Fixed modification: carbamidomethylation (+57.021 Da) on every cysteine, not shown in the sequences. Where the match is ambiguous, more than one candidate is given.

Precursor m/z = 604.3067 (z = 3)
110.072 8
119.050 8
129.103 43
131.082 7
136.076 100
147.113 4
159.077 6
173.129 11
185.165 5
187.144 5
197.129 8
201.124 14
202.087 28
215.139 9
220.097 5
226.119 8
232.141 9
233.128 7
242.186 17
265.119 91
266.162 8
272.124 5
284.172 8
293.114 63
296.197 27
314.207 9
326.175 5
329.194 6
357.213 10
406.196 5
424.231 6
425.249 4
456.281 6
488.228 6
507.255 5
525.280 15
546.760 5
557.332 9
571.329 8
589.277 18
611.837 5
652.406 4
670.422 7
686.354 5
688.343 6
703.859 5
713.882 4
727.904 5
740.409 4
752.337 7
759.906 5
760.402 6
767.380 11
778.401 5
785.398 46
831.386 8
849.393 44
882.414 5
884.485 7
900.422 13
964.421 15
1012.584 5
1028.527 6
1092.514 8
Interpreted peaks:
147.11 y1
284.17 y2
488.23 y4
589.28 y5
752.34 y6
849.39 y7
964.42 y8
1092.51 y9
546.76 y9++
759.91 y13++
293.11 b2
406.20 b3
129.10 y1-H2O
266.16 y2-H2O
424.23 y4-CH4SO
525.28 y5-CH4SO
688.34 y6-CH4SO
785.40 y7-CH4SO
831.39 y7-H2O
900.42 y8-CH4SO
727.90 y13-CH4SO++
265.12 a2
131.08 internal-TG-CO
159.08 internal-TG
173.13 internal-TV-CO
187.14 internal-LT-CO
197.13 internal-LT-H2O
201.12 internal-TV
215.14 internal-LT
242.19 internal-LK
296.20 internal-LTV-H2O
314.21 internal-LTV
357.21 internal-LKD
456.28 internal-VLKD
110.07 H immonium
136.08 Y immonium
760.40 y13++ isotope
Assignment: YELTVLKDPYTGM(+15.99)HK
Match confidence: 99%
Molecular formula: C82H127N19O25S; Precursor mass error: +0.6 ppm; Explained intensity: 78%; Bonds covered: 10 of 14; Protein match: CUGBP Elav-like family member 5 (CELF5, Q8N6W0); Precursor neutral mass: 1809.898 Da; Stretches of unproven order: Y1-E2, T4-L6, G12-M13

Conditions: The biological source of the sample is Homo sapiens. Fragmentation: HCD.